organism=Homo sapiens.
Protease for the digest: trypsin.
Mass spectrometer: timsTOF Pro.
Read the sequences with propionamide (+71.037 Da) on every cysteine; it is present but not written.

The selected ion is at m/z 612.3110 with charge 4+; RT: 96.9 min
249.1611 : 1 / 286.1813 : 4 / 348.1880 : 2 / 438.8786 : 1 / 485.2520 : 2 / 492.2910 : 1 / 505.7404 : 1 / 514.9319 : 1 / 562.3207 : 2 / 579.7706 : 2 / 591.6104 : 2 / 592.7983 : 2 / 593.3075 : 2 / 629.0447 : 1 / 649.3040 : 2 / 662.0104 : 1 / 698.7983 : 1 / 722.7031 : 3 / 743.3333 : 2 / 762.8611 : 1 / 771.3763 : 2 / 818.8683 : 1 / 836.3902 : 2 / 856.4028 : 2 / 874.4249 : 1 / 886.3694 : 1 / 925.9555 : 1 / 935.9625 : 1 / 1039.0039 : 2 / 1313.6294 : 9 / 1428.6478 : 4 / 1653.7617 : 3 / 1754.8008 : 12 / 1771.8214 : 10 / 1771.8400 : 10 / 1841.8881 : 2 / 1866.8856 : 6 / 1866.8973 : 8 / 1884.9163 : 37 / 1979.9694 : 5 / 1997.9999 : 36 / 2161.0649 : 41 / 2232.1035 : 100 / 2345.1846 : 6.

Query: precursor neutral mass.
2445.215 Da, found by subtracting 1.00728 from the m/z and multiplying the difference by 4.

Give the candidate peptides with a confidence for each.
TLAYIITELDEREREEFYR
Conf.: secure, 99%
Alternative assignments: none found

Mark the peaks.
286.1813 b(3)
485.2520 y(3)
505.7404 y(7)-18^2+
562.3207 b(5)
592.7983 y(8)^2+
743.3333 y(5)
762.8611 y(11)-17^2+
771.3763 y(11)^2+
1313.6294 y(9)
1428.6478 y(10)
1653.7617 y(12)-17
1754.8008 y(13)-17
1771.8214 y(13)
1866.8973 y(14)-18
1884.9163 y(14)
1979.9694 y(15)-18
1997.9999 y(15)
2161.0649 y(16)
2232.1035 y(17)
2345.1846 y(18)

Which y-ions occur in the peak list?
y3, y5, y8, y9, y10, y11, y13, y14, y15, y16, y17 and y18.

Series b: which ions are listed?
b3 and b5.

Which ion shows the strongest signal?
The identity of the m/z 2232.1035 peak is y(17): the last 17 residues (AYIITELDEREREEFYR), charge 1+.

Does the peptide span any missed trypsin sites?
Count: 2. Location: after R12 and R14.